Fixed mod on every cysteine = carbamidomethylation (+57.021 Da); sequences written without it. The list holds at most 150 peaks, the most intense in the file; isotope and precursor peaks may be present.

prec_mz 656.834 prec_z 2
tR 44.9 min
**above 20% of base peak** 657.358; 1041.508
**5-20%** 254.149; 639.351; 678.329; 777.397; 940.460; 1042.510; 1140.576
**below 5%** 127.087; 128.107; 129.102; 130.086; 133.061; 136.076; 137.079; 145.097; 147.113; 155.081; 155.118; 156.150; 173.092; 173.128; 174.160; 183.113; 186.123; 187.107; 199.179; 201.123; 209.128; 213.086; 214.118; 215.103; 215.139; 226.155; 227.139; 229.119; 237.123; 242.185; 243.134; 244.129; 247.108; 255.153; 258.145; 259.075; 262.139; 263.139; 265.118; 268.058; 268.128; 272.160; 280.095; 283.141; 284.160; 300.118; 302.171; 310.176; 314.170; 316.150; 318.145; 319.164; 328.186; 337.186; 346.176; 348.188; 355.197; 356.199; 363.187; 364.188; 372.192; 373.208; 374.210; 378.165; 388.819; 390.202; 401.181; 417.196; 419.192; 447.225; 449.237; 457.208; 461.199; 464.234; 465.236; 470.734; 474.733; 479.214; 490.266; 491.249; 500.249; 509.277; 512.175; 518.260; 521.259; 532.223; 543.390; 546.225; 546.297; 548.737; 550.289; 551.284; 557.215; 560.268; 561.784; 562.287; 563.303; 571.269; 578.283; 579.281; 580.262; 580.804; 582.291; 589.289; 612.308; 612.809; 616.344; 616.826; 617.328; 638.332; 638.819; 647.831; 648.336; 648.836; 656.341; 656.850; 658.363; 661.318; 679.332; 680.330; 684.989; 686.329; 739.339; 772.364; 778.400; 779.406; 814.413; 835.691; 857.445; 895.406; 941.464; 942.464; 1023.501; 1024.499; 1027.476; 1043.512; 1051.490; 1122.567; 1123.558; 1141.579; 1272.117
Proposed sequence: ATVTYVDVTTDK
Probability correct: 99%
Mods: none
Explained intensity: 52%
Bonds covered: 10 of 11
Fragment ions: 129.102 is y_1-H2O, 130.086 is y_1-NH3, 136.076 is immonium Y, 137.079 is immonium Y 13C, 145.097 is a_2, 147.113 is y_1, 155.081 is b_2-H2O, 173.092 is b_2, 173.128 is internal-TV-CO, 183.113 is internal-TV-H2O, 187.107 is internal-VD-CO, 201.123 is internal-TV, 215.103 is internal-VD, 237.123 is internal-TY-CO, 244.129 is y_2-H2O, 247.108 is internal-TY-H2O, 254.149 is b_3-H2O, 255.153 is b_3-H2O 13C, 262.139 is y_2, 263.139 is internal-YV, 265.118 is internal-TY, 272.160 is b_3, 284.160 is internal-TVT-H2O, 302.171 is internal-TVT, 314.170 is internal-VDV, 316.150 is internal-DVT, 346.176 is internal-VTY-H2O, 355.197 is b_4-H2O, 356.199 is b_4-H2O 13C, 363.187 is y_3, 364.188 is internal-VTY, 373.208 is b_4, 374.210 is b_4 13C, 378.165 is internal-YVD, 417.196 is internal-DVTT, 464.234 is y_4, 465.236 is internal-TVTY, 470.734 is y_8(2+), 479.214 is internal-TYVD, 518.260 is b_5-H2O, 521.259 is y_9(2+), 561.784 is y_10-H2O(2+), 562.287 is y_10-H2O(2+) 13C, 563.303 is y_5, 612.308 is y_11-H2O(2+), 612.809 is y_11-H2O(2+) 13C, 617.328 is b_6-H2O, 647.831 is precursor-H2O(2+), 648.336 is precursor-H2O(2+) 13C, 648.836 is precursor-H2O(2+) 13C2, 678.329 is y_6, 679.332 is y_6 13C, 680.330 is y_6 13C2, 777.397 is y_7, 778.400 is y_7 13C, 779.406 is y_7 13C2, 940.460 is y_8, 941.464 is y_8 13C, 942.464 is y_8 13C2, 1023.501 is y_9-H2O, 1024.499 is y_9-H2O 13C, 1041.508 is y_9, 1042.510 is y_9 13C, 1043.512 is y_9 13C2, 1122.567 is y_10-H2O, 1140.576 is y_10, 1141.579 is y_10 13C

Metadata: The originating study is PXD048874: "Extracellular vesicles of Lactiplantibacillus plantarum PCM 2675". The sample: organism: Lactiplantibacillus plantarum; strain: PCM 2675; material: extracellular vesicles; medium: MRS agar. The protein sample was treated with trypsin for digestion. Spectra were acquired on Q Exactive HF.